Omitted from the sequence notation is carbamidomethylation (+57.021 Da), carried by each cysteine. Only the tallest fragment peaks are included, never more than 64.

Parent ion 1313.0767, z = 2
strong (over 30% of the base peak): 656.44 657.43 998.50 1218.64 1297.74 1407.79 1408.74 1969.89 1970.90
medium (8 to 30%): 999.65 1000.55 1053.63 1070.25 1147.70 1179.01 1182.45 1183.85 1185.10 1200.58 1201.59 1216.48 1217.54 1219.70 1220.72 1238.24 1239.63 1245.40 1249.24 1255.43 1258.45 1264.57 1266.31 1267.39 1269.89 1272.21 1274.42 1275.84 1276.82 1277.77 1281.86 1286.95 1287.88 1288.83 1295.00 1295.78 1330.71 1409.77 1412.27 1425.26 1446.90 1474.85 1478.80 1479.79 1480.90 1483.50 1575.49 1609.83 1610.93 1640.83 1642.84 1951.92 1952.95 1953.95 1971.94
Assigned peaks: 656.44 y6, 657.43 y6 M+1, 998.50 b9-H2O, 999.65 b9-H2O M+1, 1147.70 y10, 1200.58 b11-H2O, 1201.59 b11-H2O M+1, 1218.64 b11, 1219.70 b11 M+1, 1297.74 b12-H2O, 1407.79 y12, 1408.74 y12 M+1, 1478.80 y13, 1479.79 y13 M+1, 1609.83 y14, 1610.93 y14 M+1, 1951.92 b17-H2O, 1969.89 b17, 1970.90 b17 M+1
Peptide call: YADIESSSYMAPYDNYVPSAPER
Conf.: 60%
Observed mass: 2624.139 Da

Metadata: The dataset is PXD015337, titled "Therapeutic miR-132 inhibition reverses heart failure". Organism: Rattus norvegicus. The sample: material: neonatal rat cardiomyocytes, membrane protein fraction. Peptides were generated by digestion with trypsin. Analysis was carried out on Orbitrap Fusion Lumos. Fragment masses are of low resolution, good to about 0.5 m/z.